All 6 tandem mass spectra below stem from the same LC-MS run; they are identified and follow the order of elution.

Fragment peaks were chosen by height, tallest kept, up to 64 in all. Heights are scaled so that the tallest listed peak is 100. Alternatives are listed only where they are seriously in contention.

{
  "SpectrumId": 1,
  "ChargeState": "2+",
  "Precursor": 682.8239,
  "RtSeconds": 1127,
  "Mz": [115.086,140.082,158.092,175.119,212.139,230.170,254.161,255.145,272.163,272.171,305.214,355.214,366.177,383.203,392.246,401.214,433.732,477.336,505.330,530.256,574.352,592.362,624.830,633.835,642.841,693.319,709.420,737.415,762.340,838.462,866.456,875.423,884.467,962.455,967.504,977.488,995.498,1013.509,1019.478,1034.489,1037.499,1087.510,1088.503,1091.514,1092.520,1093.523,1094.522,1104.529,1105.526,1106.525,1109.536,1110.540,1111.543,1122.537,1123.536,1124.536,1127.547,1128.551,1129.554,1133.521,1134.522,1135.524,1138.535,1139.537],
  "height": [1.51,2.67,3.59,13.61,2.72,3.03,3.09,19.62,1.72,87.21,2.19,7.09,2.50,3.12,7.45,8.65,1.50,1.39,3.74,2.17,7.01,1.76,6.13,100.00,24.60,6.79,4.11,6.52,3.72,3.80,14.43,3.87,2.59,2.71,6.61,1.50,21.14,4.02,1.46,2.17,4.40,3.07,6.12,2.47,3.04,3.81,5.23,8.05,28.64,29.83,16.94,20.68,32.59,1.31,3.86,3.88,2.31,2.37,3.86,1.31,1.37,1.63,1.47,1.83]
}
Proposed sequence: [TMTpro]-SLS[Phospho]YEEPR
Certainty: very high, 99%
Alternative assignments: n/a
Modified residues: a TMTpro tag on the N-terminus and phosphorylation on S3
Elemental formula: C50[13C]7H91N12[15N]2O22P
Share of listed intensity explained: 54%
Measured neutral mass: 1363.633 Da
Ion assignments: y1-NH3 at 158.092; y1 at 175.119; y2-H2O at 254.161; y2-NH3 at 255.145; y2 at 272.171; tag ion at 305.214; y3-H2O at 383.203; b1 at 392.246; y3 at 401.214; a2 at 477.336; b2 at 505.330; y4 at 530.256; b3-H3PO4 at 574.352; p-H3PO4++ at 633.835; y5 at 693.319; b4-H3PO4 at 737.415; y6-H3PO4 at 762.340; b5-H3PO4 at 866.456; y7-H3PO4 at 875.423; b6-H3PO4 at 995.498

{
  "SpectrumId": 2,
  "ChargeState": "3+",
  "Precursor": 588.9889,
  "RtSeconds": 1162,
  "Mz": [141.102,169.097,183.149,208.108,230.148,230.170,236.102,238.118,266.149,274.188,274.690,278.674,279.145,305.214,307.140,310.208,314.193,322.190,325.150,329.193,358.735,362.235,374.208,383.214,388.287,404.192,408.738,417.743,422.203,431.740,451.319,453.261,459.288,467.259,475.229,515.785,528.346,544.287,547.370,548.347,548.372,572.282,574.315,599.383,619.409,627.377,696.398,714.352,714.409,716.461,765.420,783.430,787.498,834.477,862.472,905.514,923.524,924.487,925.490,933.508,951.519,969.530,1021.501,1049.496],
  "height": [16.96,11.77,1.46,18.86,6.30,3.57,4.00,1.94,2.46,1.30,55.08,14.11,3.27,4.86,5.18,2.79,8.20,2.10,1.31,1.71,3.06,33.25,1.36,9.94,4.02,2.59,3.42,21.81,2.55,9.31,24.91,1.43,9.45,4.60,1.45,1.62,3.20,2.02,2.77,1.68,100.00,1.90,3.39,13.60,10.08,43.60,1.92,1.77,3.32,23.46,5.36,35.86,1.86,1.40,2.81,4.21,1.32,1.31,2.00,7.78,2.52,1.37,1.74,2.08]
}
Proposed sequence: [TMTpro]-GPPASS[Phospho]PAPAPK[TMTpro]
Certainty: very high, 99%
Alternative assignments: n/a
Modified residues: a TMTpro tag on the N-terminus, phosphorylation on S6 and a TMTpro tag on K12
Elemental formula: C64[13C]14H128N15[15N]4O24P
Share of listed intensity explained: 70%
Measured neutral mass: 1763.945 Da
Ion assignments: int(PA-CO) at 141.102; int(PA) at 169.097; int(PPA) at 266.149; y2++ at 274.690; tag ion at 305.214; y3++ at 310.208; y4++ at 358.735; b1 at 362.235; y1 at 451.319; b2 at 459.288; a3 at 528.346; y2 at 548.372; a4 at 599.383; y3 at 619.409; b4 at 627.377; b5-H2O at 696.398; b5 at 714.409; y4 at 716.461; b6-H3PO4 at 783.430; y5 at 787.498; b8-H3PO4 at 951.519; a8 at 1021.501; b8 at 1049.496

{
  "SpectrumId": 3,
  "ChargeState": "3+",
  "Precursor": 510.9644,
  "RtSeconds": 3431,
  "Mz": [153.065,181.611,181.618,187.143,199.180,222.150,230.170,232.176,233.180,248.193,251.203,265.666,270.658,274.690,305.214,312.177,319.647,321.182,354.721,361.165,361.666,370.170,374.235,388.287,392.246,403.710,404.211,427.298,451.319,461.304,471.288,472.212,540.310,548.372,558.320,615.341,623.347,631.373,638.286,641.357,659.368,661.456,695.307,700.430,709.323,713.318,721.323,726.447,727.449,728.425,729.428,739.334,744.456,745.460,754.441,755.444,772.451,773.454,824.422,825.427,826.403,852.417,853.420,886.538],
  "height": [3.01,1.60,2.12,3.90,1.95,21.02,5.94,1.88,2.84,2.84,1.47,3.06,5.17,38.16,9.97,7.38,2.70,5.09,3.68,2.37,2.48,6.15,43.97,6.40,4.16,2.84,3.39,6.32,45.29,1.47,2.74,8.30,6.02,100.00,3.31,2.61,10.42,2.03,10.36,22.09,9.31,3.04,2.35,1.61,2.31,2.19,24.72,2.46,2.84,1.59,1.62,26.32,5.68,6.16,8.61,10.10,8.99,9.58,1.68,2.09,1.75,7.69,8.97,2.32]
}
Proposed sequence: [TMTpro]-S[Phospho]PSTLLPK[TMTpro]
Certainty: very high, 98%
Alternative assignments: n/a
Modified residues: a TMTpro tag on the N-terminus, phosphorylation on S1 and a TMTpro tag on K8
Elemental formula: C54[13C]14H118N11[15N]4O21P
Share of listed intensity explained: 48%
Measured neutral mass: 1529.871 Da
Ion assignments: y2++ at 274.690; tag ion at 305.214; y1 at 451.319; b2-H3PO4 at 471.288; b1 at 472.212; y2 at 548.372; b3-H3PO4 at 558.320; b3-H2O at 638.286; b4-H3PO4 at 659.368; y3 at 661.456; b4-H2O at 739.334; b5-H3PO4 at 772.451; b5-H2O at 852.417

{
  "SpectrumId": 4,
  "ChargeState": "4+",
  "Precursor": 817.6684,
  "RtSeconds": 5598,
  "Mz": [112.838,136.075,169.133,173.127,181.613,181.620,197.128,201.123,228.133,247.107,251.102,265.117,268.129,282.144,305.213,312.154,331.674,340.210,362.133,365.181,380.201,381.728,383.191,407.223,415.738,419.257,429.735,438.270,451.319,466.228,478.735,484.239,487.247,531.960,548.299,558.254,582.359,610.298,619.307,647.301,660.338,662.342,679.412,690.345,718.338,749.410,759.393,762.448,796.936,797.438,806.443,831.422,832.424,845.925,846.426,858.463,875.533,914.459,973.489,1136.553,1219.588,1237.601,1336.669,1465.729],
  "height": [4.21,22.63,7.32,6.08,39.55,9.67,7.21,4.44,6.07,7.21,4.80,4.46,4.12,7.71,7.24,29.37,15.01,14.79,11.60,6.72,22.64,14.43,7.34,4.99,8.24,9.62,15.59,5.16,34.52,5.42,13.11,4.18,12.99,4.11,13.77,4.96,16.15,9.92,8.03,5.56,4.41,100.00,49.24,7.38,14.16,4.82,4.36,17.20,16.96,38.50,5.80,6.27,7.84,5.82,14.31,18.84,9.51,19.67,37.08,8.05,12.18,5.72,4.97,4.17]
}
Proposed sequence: [TMTpro]-NENPVDYTVQIPPSTTYAIT[Phospho]PMK[TMTpro]
Certainty: very high, 99%
Alternative assignments: n/a
Modified residues: a TMTpro tag on the N-terminus, phosphorylation on T20 and a TMTpro tag on K23
Elemental formula: C131[13C]14H230N29[15N]4O47PS
Share of listed intensity explained: 61%
Measured neutral mass: 3266.644 Da
Ion assignments: Y immonium at 136.075; int(PV-CO) at 169.133; int(TV-CO) at 173.127; int(PV) at 197.128; int(TV) at 201.123; int(VQ) at 228.133; int(YT-H2O) at 247.107; int(YT) at 265.117; int(PPS) at 282.144; tag ion at 305.213; int(PVD) at 312.154; y3++ at 340.210; y4-H3PO4++ at 381.728; int(PPST) at 383.191; b1 at 419.257; y5-H3PO4++ at 438.270; y1 at 451.319; int(PPSTT) at 484.239; b2 at 548.299; y2 at 582.359; int(PPSTTY) at 647.301; b3 at 662.342; y3 at 679.412; b4 at 759.393; y4-H3PO4 at 762.448; y12-H3PO4++ at 796.936; y12++ at 845.925; b5 at 858.463; y5-H3PO4 at 875.533; b6 at 973.489; b7 at 1136.553; b8-H2O at 1219.588; b8 at 1237.601; b9 at 1336.669

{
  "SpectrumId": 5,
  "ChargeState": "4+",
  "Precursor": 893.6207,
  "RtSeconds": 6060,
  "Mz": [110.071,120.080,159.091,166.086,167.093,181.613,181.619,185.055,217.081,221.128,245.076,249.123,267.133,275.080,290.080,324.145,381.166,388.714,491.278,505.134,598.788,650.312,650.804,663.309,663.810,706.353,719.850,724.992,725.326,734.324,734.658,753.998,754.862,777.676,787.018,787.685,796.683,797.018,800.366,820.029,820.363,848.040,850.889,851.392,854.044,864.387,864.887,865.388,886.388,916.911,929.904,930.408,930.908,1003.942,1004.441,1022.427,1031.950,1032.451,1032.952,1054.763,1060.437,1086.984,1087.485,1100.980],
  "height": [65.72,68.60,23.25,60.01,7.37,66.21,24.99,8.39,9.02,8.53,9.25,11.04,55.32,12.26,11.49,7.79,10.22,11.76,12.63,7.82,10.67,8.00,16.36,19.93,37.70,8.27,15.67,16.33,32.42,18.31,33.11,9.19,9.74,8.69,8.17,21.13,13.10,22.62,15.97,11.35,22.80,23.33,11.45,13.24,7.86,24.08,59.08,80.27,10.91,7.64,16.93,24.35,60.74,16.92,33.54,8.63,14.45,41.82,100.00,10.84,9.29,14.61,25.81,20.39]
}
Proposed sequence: [TMTpro]-GEERPYC[Carbamidomethyl]EIC[Carbamidomethyl]EMFGHWATNC[Carbamidomethyl]NDDETF
Certainty: high, 90%
Alternative assignments: n/a
Modified residues: a TMTpro tag on the N-terminus, carbamidomethylation on C7, carbamidomethylation on C10 and carbamidomethylation on C20
Elemental formula: C145[13C]7H216N38[15N]2O52S4
Share of listed intensity explained: 30%
Measured neutral mass: 3570.454 Da
Ion assignments: H immonium at 110.071; F immonium at 120.080; W immonium at 159.091; y1 at 166.086; y2-H2O at 249.123; y2 at 267.133; int(GHW) at 381.166; b4++ at 388.714; b2 at 491.278; int(C[Carbamidomethyl]NDD) at 505.134; b7++ at 598.788; b8++ at 663.309; b9++ at 719.850; b11++ at 864.387; b12++ at 929.904; b12++ 13C at 930.408; b14++ at 1031.950

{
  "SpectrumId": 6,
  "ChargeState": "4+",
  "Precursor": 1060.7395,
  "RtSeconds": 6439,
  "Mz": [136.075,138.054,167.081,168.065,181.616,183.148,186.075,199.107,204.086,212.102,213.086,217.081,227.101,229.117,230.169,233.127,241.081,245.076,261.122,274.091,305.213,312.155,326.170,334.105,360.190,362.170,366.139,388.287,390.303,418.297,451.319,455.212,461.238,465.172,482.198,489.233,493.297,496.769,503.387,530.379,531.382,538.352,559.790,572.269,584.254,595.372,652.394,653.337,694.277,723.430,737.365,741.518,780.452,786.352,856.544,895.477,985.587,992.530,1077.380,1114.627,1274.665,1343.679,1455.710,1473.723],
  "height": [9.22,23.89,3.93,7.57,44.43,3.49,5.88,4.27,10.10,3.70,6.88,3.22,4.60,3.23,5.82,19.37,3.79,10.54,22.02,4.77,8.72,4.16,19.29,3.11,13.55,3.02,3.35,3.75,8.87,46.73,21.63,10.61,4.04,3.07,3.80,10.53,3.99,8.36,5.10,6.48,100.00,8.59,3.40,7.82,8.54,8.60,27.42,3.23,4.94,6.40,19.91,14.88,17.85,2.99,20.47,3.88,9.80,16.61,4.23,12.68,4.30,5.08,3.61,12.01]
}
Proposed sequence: [TMTpro]-LIPLDEEC[Carbamidomethyl]SMDETPYVETLEPGGSGGS[Phospho]PDGAGGSK[TMTpro]
Certainty: high, 90%
Alternative assignments: [TMTpro]-LIPLDEEC[Carbamidomethyl]SMDETPYVETLEPGGS[Phospho]GGSPDGAGGSK[TMTpro], very low, 10%
The peaks do not settle the modification site.
Modified residues: a TMTpro tag on the N-terminus, carbamidomethylation on C8, phosphorylation on S27 and a TMTpro tag on K35
Elemental formula: C164[13C]14H282N39[15N]4O69PS2
Share of listed intensity explained: 77%
Measured neutral mass: 4238.929 Da
Ion assignments (best match): Y immonium at 136.075; int(TP) at 199.107; int(PGG) at 212.102; int(PD) at 213.086; int(DE-CO) at 217.081; int(EP) at 227.101; int(LD) at 229.117; int(PY-CO) at 233.127; int(DE) at 245.076; int(PY) at 261.122; tag ion at 305.213; int(PLD) at 326.170; int(SMD) at 334.105; int(PYV) at 360.190; int(TPY) at 362.170; a1 at 390.303; b1 at 418.297; y1 at 451.319; int(PLDE) at 455.212; int(TPYV) at 461.238; int(PYVE) at 489.233; y8++ at 496.769; a2 at 503.387; b2 at 531.382; y2 at 538.352; y10-H3PO4++ at 559.790; int(PLDEE) at 584.254; y3 at 595.372; y4 at 652.394; y5 at 723.430; y15-H3PO4++ at 737.365; b4 at 741.518; y6 at 780.452; y15++ at 786.352; b5 at 856.544; y7 at 895.477; b6 at 985.587; y8 at 992.530; b7 at 1114.627; b8 at 1274.665; b9-H2O at 1343.679; y15-H3PO4 at 1473.723

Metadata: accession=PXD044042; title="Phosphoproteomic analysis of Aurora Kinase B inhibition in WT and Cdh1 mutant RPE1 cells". Sampled organism(s): Homo sapiens. Urea lysis, reduction/alkylation, LysC/trypsin digestion, TMT16 labelling, pooling, Fe-NTA phosphopeptide enrichment, StageTip desalting; hrMS2 on Orbitrap Eclipse (flow-through fractionated by basic reverse phase for RTS-SPS-MS3). Conditions of this sample: strain: RPE1; material: cells; tmt mix: wild type and Cdh1 mutant, barasertib and untreated. Digest: trypsin. Instrument and fragmentation method: Orbitrap Eclipse, HCD.